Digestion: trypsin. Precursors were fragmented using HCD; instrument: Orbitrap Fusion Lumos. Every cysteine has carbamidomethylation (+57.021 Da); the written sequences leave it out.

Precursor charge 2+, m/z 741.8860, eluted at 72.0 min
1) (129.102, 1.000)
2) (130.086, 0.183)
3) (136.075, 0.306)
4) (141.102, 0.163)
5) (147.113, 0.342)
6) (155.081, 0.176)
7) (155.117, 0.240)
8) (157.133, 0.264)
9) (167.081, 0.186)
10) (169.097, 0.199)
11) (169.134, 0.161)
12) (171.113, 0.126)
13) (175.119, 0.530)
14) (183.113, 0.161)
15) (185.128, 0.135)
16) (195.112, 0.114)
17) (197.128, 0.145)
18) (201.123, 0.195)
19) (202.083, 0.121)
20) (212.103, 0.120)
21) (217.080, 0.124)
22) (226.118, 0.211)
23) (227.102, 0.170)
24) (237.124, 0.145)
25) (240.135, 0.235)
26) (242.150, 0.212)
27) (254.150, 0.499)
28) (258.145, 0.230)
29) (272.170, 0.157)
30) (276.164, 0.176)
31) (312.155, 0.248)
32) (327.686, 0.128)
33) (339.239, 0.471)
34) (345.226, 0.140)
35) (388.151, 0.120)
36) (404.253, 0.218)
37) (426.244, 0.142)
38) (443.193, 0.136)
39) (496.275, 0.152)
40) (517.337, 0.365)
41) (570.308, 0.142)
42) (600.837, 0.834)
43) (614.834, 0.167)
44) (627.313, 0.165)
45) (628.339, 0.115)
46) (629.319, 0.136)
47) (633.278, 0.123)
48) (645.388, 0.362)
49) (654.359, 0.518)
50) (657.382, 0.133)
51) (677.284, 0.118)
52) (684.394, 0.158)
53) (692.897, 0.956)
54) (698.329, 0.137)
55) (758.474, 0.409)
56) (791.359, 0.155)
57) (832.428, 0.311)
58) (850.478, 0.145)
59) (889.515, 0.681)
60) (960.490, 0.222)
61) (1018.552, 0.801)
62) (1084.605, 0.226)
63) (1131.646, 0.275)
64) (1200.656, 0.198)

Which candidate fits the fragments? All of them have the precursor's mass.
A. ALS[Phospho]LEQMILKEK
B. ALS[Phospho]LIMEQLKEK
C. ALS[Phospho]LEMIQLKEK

C
Compare the matched b and y ions: 7 for A, 7 for B and 9 for C.

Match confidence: confident
Labelled peaks: y1-H2O = 129.102, y1-NH3 = 130.086, y1 = 147.113, a2 = 157.133, b2 = 185.128, IQ internal = 242.150, b3-H3PO4 = 254.150, y2-H2O = 258.145, y3 = 404.253, b5-H3PO4 = 496.275, y4 = 517.337, y10-H3PO4²⁺ = 600.837, b6-H3PO4 = 627.313, y5 = 645.388, y11-H3PO4²⁺ = 657.382, p-H3PO4²⁺ = 692.897, y6 = 758.474, y7 = 889.515, y8 = 1018.552, y9 = 1131.646, y10-H3PO4 = 1200.656